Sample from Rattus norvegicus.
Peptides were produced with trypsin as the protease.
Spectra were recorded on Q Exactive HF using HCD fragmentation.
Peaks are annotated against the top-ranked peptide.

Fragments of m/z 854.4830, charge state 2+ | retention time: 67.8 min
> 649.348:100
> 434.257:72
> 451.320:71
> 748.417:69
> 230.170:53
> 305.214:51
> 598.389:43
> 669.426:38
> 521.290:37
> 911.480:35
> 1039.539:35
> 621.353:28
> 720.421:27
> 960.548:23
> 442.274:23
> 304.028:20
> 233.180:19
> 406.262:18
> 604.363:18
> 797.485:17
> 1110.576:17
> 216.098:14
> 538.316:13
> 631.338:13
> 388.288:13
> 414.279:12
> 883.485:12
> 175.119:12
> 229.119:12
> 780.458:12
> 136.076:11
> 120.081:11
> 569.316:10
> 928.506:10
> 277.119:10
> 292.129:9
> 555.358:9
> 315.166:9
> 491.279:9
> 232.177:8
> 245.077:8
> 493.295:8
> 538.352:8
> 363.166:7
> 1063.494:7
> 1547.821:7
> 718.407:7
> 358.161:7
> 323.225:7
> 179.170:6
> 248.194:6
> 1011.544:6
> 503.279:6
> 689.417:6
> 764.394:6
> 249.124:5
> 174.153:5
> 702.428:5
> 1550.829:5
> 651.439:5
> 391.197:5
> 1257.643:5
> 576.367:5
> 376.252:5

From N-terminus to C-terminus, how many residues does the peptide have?
Peptide length = 9 residues.

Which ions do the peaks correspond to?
{"451.320": "y1", "598.389": "y2", "669.426": "y3", "797.485": "y4", "960.548": "y5", "434.257": "b1", "521.290": "b2", "649.348": "b3", "748.417": "b4", "911.480": "b5", "1039.539": "b6", "1110.576": "b7", "1257.643": "b8", "780.458": "y4-NH3", "503.279": "b2-H2O", "631.338": "b3-H2O", "406.262": "a1", "493.295": "a2", "621.353": "a3", "720.421": "a4", "883.485": "a5", "1011.544": "a6", "216.098": "int(SQ)", "292.129": "int(YQ)", "315.166": "int(SQV)", "363.166": "int(YQA)", "391.197": "int(QVY)", "120.081": "Imm-F", "136.076": "Imm-Y", "305.214": "intact tag"}

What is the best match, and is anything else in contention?
[TMTpro]-ESQVYQAFK[TMTpro]
P(correct): 99%

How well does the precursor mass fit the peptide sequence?
Taking 854.4817 as the calculated m/z, the error equals +1.5 ppm.

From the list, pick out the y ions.
y1, y2, y3, y4 and y5.

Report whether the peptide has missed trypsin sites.
Missed cleavages: none.

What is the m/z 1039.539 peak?
The m/z 1039.539 peak is b6, meaning the first 6 residues (ESQVYQ), charge 1+.